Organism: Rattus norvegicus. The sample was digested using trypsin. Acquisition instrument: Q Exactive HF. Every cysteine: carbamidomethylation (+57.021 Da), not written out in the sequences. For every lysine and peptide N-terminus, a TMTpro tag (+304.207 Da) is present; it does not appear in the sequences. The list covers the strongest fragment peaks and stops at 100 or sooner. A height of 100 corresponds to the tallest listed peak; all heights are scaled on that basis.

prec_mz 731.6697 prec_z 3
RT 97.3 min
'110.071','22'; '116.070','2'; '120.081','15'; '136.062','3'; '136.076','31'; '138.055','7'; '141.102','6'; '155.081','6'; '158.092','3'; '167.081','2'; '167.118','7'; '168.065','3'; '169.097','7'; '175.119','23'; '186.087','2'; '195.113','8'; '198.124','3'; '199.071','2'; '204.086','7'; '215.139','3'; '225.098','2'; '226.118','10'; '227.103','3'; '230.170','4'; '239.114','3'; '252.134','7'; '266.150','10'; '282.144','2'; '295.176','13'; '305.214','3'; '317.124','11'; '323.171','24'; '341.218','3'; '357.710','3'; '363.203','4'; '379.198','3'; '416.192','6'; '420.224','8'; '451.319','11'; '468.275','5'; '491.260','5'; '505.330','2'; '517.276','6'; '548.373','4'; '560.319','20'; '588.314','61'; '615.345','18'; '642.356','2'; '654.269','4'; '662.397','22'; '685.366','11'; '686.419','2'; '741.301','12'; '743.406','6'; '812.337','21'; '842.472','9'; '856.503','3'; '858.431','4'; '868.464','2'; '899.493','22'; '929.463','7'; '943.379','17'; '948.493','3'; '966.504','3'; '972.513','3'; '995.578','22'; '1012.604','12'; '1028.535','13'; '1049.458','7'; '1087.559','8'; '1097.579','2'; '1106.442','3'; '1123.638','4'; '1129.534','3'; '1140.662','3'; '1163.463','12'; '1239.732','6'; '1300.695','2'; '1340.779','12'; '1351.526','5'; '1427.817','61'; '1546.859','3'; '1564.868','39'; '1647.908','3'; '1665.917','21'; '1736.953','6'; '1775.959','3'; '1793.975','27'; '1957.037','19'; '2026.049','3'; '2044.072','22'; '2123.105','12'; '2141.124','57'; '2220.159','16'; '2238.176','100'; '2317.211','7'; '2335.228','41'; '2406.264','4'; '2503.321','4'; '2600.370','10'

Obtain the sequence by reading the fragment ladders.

Converting the precursor at m/z 731.6697 (3+) to neutral mass gives 2191.987 Da.

y series, read from the C-terminus, starting from water plus a proton (19.018):
y1 175.119: +156.101 = R
y 654.269: +479.150 = an open gap
y 741.301: +87.032 = S
y 812.337: +71.036 = A
y 943.379: +131.042 = M
y 1106.442: +163.063 = Y
y 1163.463: +57.021 = G
y 1351.526: +188.063 = a gap (could be G + M, or S + T, in either order)
Between the last y ion and the whole peptide (MH+): 841.47 = an open gap

b series | from N-terminus | start H+ (1.007):
b1 468.275: +467.268 = Y with the terminal +304.21
b2 615.345: +147.070 = F
b4 842.472: +227.127 = a gap (could be A + R, or L/I + N, or Q + V, in either order)
b5 899.493: +57.021 = G
b7 1087.559: +188.066 = a gap (could be G + M, or S + T, in either order)

Across the two ladders, b 899.493 to the complement of y 1163.463: 131.05 = M

So far the sequence reads YF{227.127}GMGYMAS{479.150}R, with masses in place of the unread parts.

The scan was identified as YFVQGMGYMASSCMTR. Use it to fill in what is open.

227.127 Da is VQ, whose residues add up to 227.127.
479.150 Da is SC[Carbamidomethyl]MT, whose residues add up to 479.151.
Calculated mass 2191.985 Da; observed 2191.987 Da.

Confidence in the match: secure, 99%
Explained peaks:
y1 175.119
y5 654.269
y6 741.301
y7 812.337
y8 943.379
y9 1106.442
y10 1163.463
y12 1351.526
b1 468.275
b2 615.345
b4 842.472
b5 899.493
b7 1087.559
y1-NH3 158.092
a3 686.419
F immonium 120.081
Y immonium 136.076
intact tag 305.214